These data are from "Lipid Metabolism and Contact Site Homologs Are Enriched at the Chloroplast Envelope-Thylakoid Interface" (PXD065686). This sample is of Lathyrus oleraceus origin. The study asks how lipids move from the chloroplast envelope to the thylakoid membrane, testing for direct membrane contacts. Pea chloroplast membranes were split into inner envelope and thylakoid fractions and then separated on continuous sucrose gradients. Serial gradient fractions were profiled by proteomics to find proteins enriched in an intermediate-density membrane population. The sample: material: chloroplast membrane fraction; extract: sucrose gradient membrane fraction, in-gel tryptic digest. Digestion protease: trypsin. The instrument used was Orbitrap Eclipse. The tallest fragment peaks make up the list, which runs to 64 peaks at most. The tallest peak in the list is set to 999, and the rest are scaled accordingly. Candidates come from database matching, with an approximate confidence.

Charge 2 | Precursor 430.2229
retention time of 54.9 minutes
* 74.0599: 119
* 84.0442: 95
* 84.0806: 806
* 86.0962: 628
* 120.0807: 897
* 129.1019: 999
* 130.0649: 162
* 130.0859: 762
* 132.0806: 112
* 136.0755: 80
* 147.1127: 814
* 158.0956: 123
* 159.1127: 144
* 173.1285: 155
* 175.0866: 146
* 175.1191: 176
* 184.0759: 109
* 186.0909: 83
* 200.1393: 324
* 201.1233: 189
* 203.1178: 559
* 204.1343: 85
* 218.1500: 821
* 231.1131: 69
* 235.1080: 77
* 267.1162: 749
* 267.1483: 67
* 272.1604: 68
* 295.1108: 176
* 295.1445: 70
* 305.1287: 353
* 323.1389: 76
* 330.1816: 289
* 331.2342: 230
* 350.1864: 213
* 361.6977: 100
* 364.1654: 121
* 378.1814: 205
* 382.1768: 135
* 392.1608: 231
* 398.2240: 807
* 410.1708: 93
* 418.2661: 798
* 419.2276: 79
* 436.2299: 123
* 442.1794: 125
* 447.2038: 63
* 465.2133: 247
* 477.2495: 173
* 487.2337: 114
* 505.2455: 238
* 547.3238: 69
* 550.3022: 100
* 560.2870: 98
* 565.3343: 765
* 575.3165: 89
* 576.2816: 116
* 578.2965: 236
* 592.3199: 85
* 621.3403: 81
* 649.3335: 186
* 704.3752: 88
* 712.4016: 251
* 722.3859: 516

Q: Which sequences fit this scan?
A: M(ox)FFSLAK (99%)

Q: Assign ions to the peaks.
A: 84.0806 is immonium K-NH3 | 86.0962 is immonium L/I | 120.0807 is immonium F | 129.1019 is y1-H2O | 130.0859 is y1-NH3 | 147.1127 is y1 | 200.1393 is y2-H2O | 201.1233 is y2-NH3 | 218.1500 is y2 | 231.1131 is b2-CH4SO | 235.1080 is internal FS | 267.1162 is a2 | 267.1483 is internal FF-CO | 272.1604 is internal SLA | 295.1108 is b2 | 295.1445 is internal FF | 331.2342 is y3 | 364.1654 is internal FFS-H2O | 378.1814 is b3-CH4SO | 382.1768 is internal FFS | 398.2240 is precursor-CH4SO²⁺ | 418.2661 is y4 | 419.2276 is internal FSLA | 442.1794 is b3 | 465.2133 is b4-CH4SO | 547.3238 is y5-H2O | 565.3343 is y5 | 578.2965 is b5-CH4SO | 649.3335 is b6-CH4SO | 712.4016 is y6

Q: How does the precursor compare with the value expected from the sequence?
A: The mass error is +0.3 ppm, as the calculated m/z is 430.2228.

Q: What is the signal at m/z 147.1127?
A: m/z 147.1127 is identified as y1, representing the last residue (K), charge 1+.

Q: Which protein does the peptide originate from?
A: DRBM domain-containing protein (KIW84_014745, A0A9D5BNW1, Pisum sativum), residues 105 to 111; number of other genes with the same peptide: 1.

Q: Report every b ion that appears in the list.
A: b2 and b3.